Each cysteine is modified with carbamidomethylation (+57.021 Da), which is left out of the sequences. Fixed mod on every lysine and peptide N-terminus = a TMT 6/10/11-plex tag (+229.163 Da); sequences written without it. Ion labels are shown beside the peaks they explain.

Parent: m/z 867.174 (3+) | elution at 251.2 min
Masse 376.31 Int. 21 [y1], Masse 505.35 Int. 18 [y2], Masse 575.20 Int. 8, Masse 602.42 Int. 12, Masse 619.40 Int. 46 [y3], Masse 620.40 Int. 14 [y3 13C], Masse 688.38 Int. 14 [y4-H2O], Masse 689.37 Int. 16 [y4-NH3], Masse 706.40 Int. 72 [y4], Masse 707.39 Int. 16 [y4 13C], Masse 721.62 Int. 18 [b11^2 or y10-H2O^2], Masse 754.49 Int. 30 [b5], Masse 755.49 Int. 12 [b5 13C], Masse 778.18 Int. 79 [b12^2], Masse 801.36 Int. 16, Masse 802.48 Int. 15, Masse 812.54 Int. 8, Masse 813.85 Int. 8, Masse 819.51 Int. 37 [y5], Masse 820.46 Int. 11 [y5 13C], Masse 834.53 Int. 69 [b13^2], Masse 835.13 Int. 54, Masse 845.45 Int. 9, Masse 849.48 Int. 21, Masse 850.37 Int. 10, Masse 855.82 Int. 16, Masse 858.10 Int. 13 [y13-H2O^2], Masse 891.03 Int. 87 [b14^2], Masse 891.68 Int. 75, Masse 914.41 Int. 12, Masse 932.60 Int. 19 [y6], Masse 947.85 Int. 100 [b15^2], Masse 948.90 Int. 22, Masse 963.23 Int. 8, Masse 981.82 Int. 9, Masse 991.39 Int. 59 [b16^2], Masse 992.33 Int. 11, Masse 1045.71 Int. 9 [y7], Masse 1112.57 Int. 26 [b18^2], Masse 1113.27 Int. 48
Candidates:
1. VAQLLIGSEWDILLISNEK - very likely
PTMs: only the fixed ones | Calculated mass: 2598.5038 Da | Explained intensity: 68% | Bond coverage: 8 of 18 | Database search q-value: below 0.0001 | Protein: Gasdermin domain containing 1 (Predicted), isoform CRA_a (Gsdmd, A6HS22) | Position in protein: 219-237 | Taxon: Rattus norvegicus

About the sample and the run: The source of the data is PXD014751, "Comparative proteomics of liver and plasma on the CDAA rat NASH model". Taxonomy: Rattus norvegicus. Experimental condition: strain: Han Wistar (RjHan:WI); time: 12 weeks on diet; diet: CDAA and CSAA animals mixed in one TMT plex. The protease used was trypsin. Which instrument and fragmentation? Orbitrap Fusion Lumos and CID. Expect fragment mass errors of up to 0.5 m/z.